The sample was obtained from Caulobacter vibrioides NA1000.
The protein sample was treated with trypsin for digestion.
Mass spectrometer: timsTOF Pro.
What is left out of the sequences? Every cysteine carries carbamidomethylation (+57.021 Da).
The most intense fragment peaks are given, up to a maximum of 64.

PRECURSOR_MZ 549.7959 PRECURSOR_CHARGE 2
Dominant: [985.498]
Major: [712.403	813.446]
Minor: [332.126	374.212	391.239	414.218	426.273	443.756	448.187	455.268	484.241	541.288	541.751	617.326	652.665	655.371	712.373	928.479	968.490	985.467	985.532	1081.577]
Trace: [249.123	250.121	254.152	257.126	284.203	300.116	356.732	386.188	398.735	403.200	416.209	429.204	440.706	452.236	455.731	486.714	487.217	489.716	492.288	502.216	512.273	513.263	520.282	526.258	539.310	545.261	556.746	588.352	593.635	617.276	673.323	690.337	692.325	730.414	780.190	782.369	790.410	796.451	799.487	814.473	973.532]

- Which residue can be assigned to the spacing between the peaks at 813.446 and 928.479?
  Measured gap 115.033 versus residue mass 115.027: a match to aspartate (D).

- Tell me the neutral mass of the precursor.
  From (m/z − 1.00728) × 2 we get 1097.577 Da.

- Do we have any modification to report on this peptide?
  No modifications to list.

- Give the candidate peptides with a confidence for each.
  IGDTGLTFFK (confident, 99%)

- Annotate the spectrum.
  985.498 y9 | 813.446 y7 | 712.403 y6 | 928.479 y8 | 484.241 y9-H2O^2 | 541.288 parent-NH3^2 | 655.371 y5 | 455.731 y8-H2O^2 | 249.123 internal TF

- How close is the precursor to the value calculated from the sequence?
  The deviation from the calculated m/z of 549.7951 is +1.4 ppm.

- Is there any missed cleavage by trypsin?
  No.

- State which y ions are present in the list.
  y5, y6, y7, y8 and y9.